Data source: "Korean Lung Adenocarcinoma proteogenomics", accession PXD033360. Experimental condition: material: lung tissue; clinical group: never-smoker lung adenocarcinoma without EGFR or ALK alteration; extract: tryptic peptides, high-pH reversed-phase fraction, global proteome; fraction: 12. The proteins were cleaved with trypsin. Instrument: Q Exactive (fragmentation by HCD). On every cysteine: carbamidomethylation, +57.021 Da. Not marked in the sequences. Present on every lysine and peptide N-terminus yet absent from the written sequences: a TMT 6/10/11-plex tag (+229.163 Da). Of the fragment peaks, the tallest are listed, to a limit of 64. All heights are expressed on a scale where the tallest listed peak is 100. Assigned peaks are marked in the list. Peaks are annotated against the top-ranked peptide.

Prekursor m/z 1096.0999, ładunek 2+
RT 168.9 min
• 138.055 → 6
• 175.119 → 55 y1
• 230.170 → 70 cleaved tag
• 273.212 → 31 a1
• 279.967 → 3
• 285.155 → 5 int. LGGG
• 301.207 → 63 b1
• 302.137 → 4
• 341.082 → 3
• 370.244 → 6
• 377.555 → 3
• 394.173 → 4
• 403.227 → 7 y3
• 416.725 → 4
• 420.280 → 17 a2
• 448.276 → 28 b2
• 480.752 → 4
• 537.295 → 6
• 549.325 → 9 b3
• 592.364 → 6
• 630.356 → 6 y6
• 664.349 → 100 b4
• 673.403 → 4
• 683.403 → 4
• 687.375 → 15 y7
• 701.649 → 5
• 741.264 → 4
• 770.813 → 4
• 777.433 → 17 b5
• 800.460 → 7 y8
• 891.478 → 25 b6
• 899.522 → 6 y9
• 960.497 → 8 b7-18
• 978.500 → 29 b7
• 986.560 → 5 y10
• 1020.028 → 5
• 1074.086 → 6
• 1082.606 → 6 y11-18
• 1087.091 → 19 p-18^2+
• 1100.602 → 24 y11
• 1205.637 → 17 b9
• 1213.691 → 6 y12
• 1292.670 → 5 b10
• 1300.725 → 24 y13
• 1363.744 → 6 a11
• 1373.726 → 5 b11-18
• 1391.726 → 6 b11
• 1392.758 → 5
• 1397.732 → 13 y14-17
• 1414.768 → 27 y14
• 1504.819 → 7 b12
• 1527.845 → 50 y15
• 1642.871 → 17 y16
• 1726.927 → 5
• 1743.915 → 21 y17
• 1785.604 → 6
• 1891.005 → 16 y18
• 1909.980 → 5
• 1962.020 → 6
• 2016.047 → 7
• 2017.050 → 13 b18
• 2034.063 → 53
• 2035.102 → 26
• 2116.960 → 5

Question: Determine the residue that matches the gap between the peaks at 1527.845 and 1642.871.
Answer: For a gap of 115.026, the match is aspartate (D), with residue mass 115.027.

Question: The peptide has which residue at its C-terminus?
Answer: Arginine, symbol R.

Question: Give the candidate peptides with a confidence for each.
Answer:
1. AFTDLNSINSVLGGGILDR: 0.99